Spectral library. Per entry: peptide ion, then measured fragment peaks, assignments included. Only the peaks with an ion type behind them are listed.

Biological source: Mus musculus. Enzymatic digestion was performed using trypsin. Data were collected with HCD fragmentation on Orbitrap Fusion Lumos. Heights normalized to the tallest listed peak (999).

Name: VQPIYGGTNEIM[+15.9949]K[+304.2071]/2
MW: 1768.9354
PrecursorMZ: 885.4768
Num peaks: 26
136.076 156 imm. Y
211.108 318 b2-NH3
228.134 989 b2
305.214 181 intact tag
325.187 228 b3
374.207 346 internal PIY
451.320 874 y1
534.357 999 y2-CH4SO
598.356 853 y2
647.442 543 y3-CH4SO
666.844 96 y9^2+
711.441 466 y3
739.913 148 y11-CH4SO^2+
771.910 198 y11^2+
776.486 211 y4-CH4SO
840.482 244 y4
890.527 254 y5-CH4SO
954.527 188 y5
991.575 129 y6-CH4SO
1048.596 250 y7-CH4SO
1105.617 569 y8-CH4SO
1112.593 150 y7
1169.617 385 y8
1268.680 591 y9-CH4SO
1332.681 258 y9
1478.818 172 y11-CH4SO
Est. probability: 0.99

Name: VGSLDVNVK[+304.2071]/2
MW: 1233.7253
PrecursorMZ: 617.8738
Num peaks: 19
157.097 108 b2
173.129 108 internal SL-CO
201.124 78 internal SL
214.119 65 internal VN
226.119 142 b3-H2O
229.119 61 internal LD
244.129 237 b3
305.215 114 intact tag
316.151 143 internal SLD
373.172 140 internal GSLD
444.246 60 a5
451.320 999 y1
454.231 133 b5-H2O
472.241 164 b5
550.389 468 y2
647.406 90 y3-NH3
664.432 699 y3
763.501 264 y4
878.528 248 y5
Est. probability: 0.99

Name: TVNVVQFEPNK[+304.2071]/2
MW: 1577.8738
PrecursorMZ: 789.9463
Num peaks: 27
173.129 140 a2
186.124 191 internal VN-CO
201.124 157 b2
214.119 168 internal VN
228.135 57 internal VQ
297.156 29 b3-H2O
305.215 57 intact tag
313.188 104 internal VNV
315.167 469 b3
375.203 31 internal VQF
386.240 147 a4
387.167 22 internal QFE-H2O
396.225 62 b4-H2O
405.176 48 internal QFE
414.235 217 b4
451.321 198 y1
495.293 24 b5-H2O
513.304 41 b5
565.362 82 y2
645.391 45 y3-NH3
662.417 999 y3
773.448 160 y4-H2O
938.528 168 y5
1048.575 39 y6-H2O
1049.557 102 y6-NH3
1066.584 103 y6
1165.655 62 y7
Est. probability: 0.99

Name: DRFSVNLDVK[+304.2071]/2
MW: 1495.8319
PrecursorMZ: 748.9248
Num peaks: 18
255.109 147 b2-NH3
272.136 69 b2
305.214 77 intact tag
402.177 60 b3-NH3
451.321 231 y1
489.210 51 b4-NH3
550.389 308 y2
665.417 125 y3
691.411 391 y9^2+
719.347 58 b6
739.920 66 parent-H2O^2+
740.411 87 parent-NH3^2+
778.502 85 y4
804.437 43 a7
832.431 157 b7
892.544 127 y5
947.459 999 b8
1046.528 83 b9
Est. probability: 0.99